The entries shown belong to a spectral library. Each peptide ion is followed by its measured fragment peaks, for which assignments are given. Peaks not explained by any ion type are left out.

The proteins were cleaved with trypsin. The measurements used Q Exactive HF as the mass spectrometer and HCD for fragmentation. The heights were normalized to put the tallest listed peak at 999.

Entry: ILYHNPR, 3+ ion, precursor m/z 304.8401
110.07=999 <immonium H>
136.08=528 <immonium Y>
158.09=68 <y1-17>
175.12=486 <y1>
255.14=57 <y2-17>
262.14=494 <y4^2>
272.17=315 <y2>
343.67=182 <y5^2>
369.19=67 <y3-17>
386.21=273 <y3>
523.27=365 <y4>
686.34=66 <y5>
Match probability: 0.99

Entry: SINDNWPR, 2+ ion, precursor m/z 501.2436
158.09=15 <y1-17>
159.09=18 <immonium W>
173.13=999 <a2>
175.12=78 <y1>
183.11=12 <b2-18>
201.12=361 <b2>
230.08=39 <ND internal>
255.15=63 <y2-17>
272.17=106 <y2>
344.12=32 <NDN internal>
458.25=34 <y3>
555.27=16 <y4-17>
572.29=165 <y4>
687.32=56 <y5>
784.34=67 <y6-17>
801.36=376 <y6>
Match probability: 0.99